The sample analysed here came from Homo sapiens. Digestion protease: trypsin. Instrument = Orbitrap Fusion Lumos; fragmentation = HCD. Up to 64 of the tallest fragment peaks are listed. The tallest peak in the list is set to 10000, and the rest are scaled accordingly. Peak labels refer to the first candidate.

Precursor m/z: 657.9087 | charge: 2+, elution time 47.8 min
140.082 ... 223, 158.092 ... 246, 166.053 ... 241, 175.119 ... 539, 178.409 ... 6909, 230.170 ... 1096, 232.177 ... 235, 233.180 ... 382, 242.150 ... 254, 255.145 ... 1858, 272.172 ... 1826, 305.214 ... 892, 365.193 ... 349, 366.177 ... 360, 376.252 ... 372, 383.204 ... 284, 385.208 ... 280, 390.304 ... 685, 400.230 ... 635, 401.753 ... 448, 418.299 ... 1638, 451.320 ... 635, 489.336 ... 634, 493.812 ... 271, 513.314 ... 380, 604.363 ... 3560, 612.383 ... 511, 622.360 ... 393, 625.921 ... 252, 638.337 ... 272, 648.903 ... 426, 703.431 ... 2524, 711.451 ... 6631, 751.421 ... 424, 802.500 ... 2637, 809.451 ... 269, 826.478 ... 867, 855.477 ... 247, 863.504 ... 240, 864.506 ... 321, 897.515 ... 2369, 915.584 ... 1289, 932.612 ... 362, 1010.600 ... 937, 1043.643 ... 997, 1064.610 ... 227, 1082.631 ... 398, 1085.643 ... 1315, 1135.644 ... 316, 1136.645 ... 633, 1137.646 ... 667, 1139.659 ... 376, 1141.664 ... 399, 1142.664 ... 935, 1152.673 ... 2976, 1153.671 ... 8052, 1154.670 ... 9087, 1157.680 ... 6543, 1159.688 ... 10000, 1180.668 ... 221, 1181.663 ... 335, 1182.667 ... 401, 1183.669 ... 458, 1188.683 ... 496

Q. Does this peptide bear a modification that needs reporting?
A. Yes, the peptide has a TMTpro tag on the N-terminus.

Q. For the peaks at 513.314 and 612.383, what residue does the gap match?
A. Here the gap is 99.069, a match for valine (V) with its residue mass of 99.068.

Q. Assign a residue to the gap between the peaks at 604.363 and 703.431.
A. The observed gap, 99.068, agrees with the residue mass of valine (V), 99.068.

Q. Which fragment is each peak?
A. 175.12: y1 +R; 272.17: y2 +P; 400.23: y3 +Q; 513.31: y4 +L; 612.38: y5 +V; 711.45: y6 +V; 826.48: y7 +D; 897.52: y8 +A; 418.30: b1 +[+304.2071]-L; 489.34: b2 +A; 604.36: b3 +D; 703.43: b4 +V; 802.50: b5 +V; 915.58: b6 +L; 1043.64: b7 +Q; 158.09: y1-NH3; 255.15: y2-NH3; 383.20: y3-NH3; 809.45: y7-NH3; 390.30: a1; 648.90: parent-H2O++; 385.21: internal ADVV; 305.21: whole tag

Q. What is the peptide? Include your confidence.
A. [+304.2071]-LADVVLQPR
P(correct): 0.99
Also possible: -

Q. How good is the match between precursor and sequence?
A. A theoretical m/z of 657.9069 puts the error at +2.8 ppm.

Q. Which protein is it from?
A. Mitochondrial-processing peptidase subunit alpha (PMPCA, Q10713), residues 167 to 175.

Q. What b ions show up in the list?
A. b1, b2, b3, b4, b5, b6 and b7.